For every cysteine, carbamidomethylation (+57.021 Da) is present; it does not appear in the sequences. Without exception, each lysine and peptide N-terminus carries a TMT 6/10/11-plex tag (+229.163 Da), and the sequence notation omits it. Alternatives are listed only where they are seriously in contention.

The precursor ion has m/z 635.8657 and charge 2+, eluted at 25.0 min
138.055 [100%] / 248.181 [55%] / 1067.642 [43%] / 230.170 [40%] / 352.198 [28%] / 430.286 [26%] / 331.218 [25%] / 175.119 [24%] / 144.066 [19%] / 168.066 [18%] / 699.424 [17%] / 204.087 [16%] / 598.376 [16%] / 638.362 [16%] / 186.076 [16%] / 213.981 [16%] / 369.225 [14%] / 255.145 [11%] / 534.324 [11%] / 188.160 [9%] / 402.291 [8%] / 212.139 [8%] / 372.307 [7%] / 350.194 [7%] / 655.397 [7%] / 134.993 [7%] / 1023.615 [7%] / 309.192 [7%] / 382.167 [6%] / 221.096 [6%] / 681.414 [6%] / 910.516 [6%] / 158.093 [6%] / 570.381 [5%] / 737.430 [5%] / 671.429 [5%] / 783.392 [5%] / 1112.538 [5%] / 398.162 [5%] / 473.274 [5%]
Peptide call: TVPATPPR, carrying O-linked sugar of composition HexNAc1 (+203.079 Da) at an undetermined site, very likely
Labelled peaks: 138.055 is oxonium HexNAc fragment; 1067.642 is Y0; 230.170 is tag ion; 352.198 is y3-NH3; 430.286 is b2; 331.218 is b1; 175.119 is y1; 144.066 is oxonium HexNAc fragment; 168.066 is oxonium HexNAc-2H2O; 699.424 is b5; 204.087 is oxonium HexNAc; 598.376 is b4; 638.362 is y6; 186.076 is oxonium HexNAc-H2O; 369.225 is y3; 255.145 is y2-NH3; 534.324 is Y0 2+; 402.291 is a2; 681.414 is b5-H2O; 158.093 is y1-NH3; 570.381 is a4; 737.430 is y7; 671.429 is a5

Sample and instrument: Organism: Mus musculus. The sample: run type: fraction series; material: hippocampus; time: 12 months of age; extract: RIPA-insoluble fraction (8 M urea, 2% SDS); tmt mix: wild type and N40K transgenic; fraction: 32. Protein digestion was performed with trypsin. The spectra come from Q Exactive HF, and fragmentation was by HCD.